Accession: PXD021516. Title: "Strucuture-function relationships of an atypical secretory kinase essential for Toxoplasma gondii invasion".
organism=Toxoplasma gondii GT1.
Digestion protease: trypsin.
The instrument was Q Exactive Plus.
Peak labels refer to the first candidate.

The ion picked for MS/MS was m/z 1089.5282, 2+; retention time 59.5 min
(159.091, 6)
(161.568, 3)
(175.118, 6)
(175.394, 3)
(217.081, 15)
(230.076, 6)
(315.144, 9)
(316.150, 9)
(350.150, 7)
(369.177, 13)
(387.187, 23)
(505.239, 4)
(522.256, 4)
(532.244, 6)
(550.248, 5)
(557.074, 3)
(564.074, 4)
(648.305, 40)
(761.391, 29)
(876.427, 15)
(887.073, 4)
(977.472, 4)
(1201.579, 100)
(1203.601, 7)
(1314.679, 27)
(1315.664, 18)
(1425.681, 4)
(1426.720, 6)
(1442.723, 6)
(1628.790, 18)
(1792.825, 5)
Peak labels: 159.091 is imm W, 175.118 is y1, 217.081 is b2, 230.076 is internal ND, 315.144 is internal WQ, 316.150 is b3, 350.150 is internal YW, 369.177 is b4-H2O, 387.187 is b4, 522.256 is a5, 532.244 is b5-H2O, 550.248 is b5, 648.305 is y5, 761.391 is y6, 876.427 is y7, 977.472 is b8, 1201.579 is y10, 1314.679 is y11, 1425.681 is y12-NH3, 1442.723 is y12, 1628.790 is y13
Best hit: SEVAYWQLPLDDLPFNDR
Posterior probability: 99%
PTMs: none | Calculated monoisotopic mass: 2177.0429 Da | Intensity explained: 86% | Cleavages seen: 11 of 17 | Protein: Uncharacterized protein (TGGT1_221470, S7UKF9) | Protein positions: 108-125 | Taxon: Toxoplasma gondii | Precursor neutral mass: 2177.042 Da | Order taken from the database: S1-E2, P9-D11, P14-D17